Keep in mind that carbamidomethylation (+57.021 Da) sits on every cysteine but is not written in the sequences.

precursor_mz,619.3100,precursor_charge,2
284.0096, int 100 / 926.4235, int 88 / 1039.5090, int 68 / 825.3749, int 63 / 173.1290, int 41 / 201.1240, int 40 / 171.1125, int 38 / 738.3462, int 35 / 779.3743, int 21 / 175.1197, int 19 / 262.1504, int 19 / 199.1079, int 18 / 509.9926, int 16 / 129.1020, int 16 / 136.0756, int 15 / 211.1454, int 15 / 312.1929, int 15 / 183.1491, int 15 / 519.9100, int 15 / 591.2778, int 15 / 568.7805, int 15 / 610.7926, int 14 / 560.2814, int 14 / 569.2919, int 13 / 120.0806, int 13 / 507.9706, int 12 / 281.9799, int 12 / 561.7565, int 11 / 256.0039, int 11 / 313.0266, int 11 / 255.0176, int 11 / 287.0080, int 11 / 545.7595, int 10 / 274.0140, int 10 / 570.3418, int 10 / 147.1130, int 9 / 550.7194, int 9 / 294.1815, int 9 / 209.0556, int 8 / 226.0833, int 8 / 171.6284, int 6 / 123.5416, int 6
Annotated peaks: y1 at 175.1197, y2 at 262.1504, y5 at 591.2778, y6 at 738.3462, y7 at 825.3749, y8 at 926.4235, y9 at 1039.5090, y10++ at 568.7805, b2 at 199.1079, b3 at 312.1929, b3-H2O at 294.1815, a2 at 171.1125, prec-NH3++ at 610.7926, int(PL-CO) at 183.1491, int(PL) at 211.1454, Imm-F at 120.0806
Interpretation: TPLTSFAEESR
Probability correct: 0.99
Modified residues: none; Chemical formula: C53H84N14O20; Intensity explained: 51%; Protein match: Cas scaffolding protein family member 4 (CASS4, Q9NQ75); Residues: 258-268; Organism: Homo sapiens; Precursor neutral mass: 1236.605 Da

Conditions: The sample was prepared from Homo sapiens. The method of fragmentation was HCD.